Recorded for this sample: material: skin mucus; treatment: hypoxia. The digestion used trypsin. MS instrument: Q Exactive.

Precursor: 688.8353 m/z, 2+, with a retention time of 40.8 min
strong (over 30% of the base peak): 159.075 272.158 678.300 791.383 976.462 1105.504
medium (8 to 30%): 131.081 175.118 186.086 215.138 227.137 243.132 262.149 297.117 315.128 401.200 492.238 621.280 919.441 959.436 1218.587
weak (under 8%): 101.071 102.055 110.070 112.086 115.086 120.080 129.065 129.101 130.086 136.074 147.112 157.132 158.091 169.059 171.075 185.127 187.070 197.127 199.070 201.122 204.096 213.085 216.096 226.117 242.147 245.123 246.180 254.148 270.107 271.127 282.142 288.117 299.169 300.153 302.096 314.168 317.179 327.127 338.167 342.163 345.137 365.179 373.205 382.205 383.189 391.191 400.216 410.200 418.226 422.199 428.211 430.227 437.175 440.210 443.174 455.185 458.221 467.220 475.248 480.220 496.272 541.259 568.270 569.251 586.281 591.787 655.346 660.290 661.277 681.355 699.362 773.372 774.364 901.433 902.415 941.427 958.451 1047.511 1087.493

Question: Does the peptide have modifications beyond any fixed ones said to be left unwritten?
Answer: Negative.

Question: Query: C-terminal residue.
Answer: The residue is arginine (R).

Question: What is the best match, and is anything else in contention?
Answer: SALEGQLGETESR 99%

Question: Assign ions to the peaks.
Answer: 101.071 = immonium Q, 102.055 = immonium E, 112.086 = immonium R-17, 131.081 = a2, 157.132 = int AL-28, 158.091 = y1-17, 159.075 = b2, 169.059 = int EG-18, 175.118 = y1, 185.127 = int AL, 186.086 = int GQ, 187.070 = int EG, 215.138 = int LE-28, 242.147 = int QL, 243.132 = int LE, 245.123 = y2-17, 254.148 = b3-18, 262.149 = y2, 270.107 = int GET-18, 272.158 = b3, 282.142 = int LEG-18, 288.117 = int GET, 297.117 = int EGQ-18, 299.169 = int GQL, 300.153 = int LEG, 314.168 = int ALE, 315.128 = int EGQ, 373.205 = a4, 383.189 = b4-18, 391.191 = y3, 401.200 = b4, 428.211 = int LEGQ, 430.227 = a5, 440.210 = b5-18, 458.221 = b5, 480.220 = y9-17^2+, 492.238 = y4, 568.270 = b6-18, 569.251 = b6-17, 586.281 = b6, 621.280 = y5, 660.290 = y6-18, 661.277 = y6-17, 678.300 = y6, 681.355 = b7-18, 699.362 = b7, 773.372 = y7-18, 774.364 = y7-17, 791.383 = y7, 901.433 = y8-18, 902.415 = y8-17, 919.441 = y8, 958.451 = y9-18, 959.436 = y9-17, 976.462 = y9, 1087.493 = y10-18, 1105.504 = y10, 1218.587 = y11